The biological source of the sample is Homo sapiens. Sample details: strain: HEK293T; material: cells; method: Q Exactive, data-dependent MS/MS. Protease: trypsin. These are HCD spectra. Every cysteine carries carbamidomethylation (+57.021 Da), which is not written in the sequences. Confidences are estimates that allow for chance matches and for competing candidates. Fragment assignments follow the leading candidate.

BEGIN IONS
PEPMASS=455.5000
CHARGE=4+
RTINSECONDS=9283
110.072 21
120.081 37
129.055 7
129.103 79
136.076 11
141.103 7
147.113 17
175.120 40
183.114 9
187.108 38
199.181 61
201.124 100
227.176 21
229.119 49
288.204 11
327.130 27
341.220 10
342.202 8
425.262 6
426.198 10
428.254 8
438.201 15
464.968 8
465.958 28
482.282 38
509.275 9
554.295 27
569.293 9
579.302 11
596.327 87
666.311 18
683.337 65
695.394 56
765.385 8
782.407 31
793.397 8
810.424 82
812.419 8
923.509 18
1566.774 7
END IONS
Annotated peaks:
- 175.12: y1 +R
- 288.20: y2 +I
- 425.26: y3 +H
- 482.28: y4 +G
- 596.33: y5 +N
- 695.39: y6 +V
- 810.42: y7 +D
- 923.51: y8 +L
- 229.12: b2 +DI
- 569.29: b5 +KPD
- 683.34: b6 +N
- 782.41: b7 +V
- 579.30: y5-NH3
- 793.40: y7-NH3
- 666.31: b6-NH3
- 765.39: b7-NH3
- 201.12: a2
- 199.18: internal LL-CO
- 227.18: internal LL
- 327.13: internal PDN
- 342.20: internal LLD
- 426.20: internal PDNV
- 110.07: immonium H
Peptide candidates:
1) DIKPDNVLLDVNGHIR via the M+1 peak 0.85
2) anything else 0.15
Modifications: none
Chemical formula: C79H132N24O25
Monoisotopic mass: 1816.9795 Da
Share of listed intensity explained: 71%
Backbone bonds with an ion: 12 of 15
Protein's organism: Homo sapiens
Residues the ladder does not order: D1-I2, K3-D5